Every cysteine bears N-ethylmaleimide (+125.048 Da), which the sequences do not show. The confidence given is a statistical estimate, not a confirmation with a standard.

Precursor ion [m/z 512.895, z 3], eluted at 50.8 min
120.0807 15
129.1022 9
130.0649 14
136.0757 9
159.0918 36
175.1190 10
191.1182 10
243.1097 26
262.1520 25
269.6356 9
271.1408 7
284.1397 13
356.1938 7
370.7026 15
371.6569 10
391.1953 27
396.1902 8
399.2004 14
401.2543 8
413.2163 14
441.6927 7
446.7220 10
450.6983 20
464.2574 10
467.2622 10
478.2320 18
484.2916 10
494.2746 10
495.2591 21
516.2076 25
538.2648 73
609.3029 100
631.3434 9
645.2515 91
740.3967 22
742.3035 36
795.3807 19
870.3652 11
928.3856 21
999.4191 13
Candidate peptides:
1) DREDEPWAFESR (confident)
Mods: none
Chemical formula: C66H93N19O24
Calculated mass: 1535.6641 Da
Matched intensity: 65%
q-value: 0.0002
Precursor neutral mass: 1535.663 Da
Peak identities:
immonium F 120.0807
immonium W 159.0918
y1 175.1190
y2 262.1520
y4++ 269.6356
PW internal 284.1397
b6++ 371.6569
y3 391.1953
y7++ 446.7220
b4 516.2076
y4 538.2648
y5 609.3029
b5 645.2515
b6 742.3035
y6 795.3807
b7 928.3856
b8 999.4191

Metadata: The study's record names Yarrowia lipolytica and Rhodotorula toruloides. Conditions of this sample: strain: IFO0880; material: cells; method: label-free data-dependent acquisition, Orbitrap Fusion Lumos. Cleavage enzyme: trypsin. Acquired with HCD fragmentation.